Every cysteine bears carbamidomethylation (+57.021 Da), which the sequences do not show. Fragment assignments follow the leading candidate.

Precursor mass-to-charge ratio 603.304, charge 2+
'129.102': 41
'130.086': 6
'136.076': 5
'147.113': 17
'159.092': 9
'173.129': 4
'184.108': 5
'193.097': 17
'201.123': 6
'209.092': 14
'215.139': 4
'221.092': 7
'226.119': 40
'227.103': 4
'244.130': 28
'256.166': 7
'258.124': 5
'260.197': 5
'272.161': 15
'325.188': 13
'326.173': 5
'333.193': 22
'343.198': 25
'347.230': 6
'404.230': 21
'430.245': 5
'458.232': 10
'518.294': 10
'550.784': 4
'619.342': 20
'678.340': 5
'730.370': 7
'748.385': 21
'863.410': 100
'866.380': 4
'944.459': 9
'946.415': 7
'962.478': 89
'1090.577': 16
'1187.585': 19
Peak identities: 147.113 y1 +K | 260.197 y2 +L | 347.230 y3 +S | 518.294 y5 +GN | 619.342 y6 +T | 748.385 y7 +E | 863.410 y8 +D | 962.478 y9 +V | 1090.577 y10 +K | 244.130 b2 +DK | 343.198 b3 +V | 946.415 b9 | 129.102 y1-H2O | 130.086 y1-NH3 | 730.370 y7-H2O | 226.119 b2-H2O | 227.103 b2-NH3 | 325.188 b3-H2O | 326.173 b3-NH3 | 173.129 internal-SL-CO | 201.123 internal-SL
Plausible peptides:
1) DKVDETGNSLK	0.99
Mods: none | Molecular formula: C49H84N14O21 | Monoisotopic mass: 1204.5935 Da | Explained intensity: 72% | Bond coverage: 9 of 10 | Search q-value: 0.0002 | Protein: DNA topoisomerase 2-alpha (Top2a, Q01320) | Protein positions: 276-286 | Species: Mus musculus | Measured neutral mass: 1204.593 Da

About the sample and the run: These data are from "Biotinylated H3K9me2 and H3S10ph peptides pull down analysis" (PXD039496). The sample derives from Mus musculus. Sample conditions: strain: EGFP-SSC cell line; material: spermatogonial stem cell lysate; treatment: H3S10ph peptide bait; time: 48 h differentiation co-culture; extract: biotin-streptavidin peptide pull-down, on-bead digest. The sample was digested using trypsin. These spectra were measured on Orbitrap Fusion Lumos. The peak lists were processed by MaxQuant, which moves fragments of known charge to their 1+ m/z.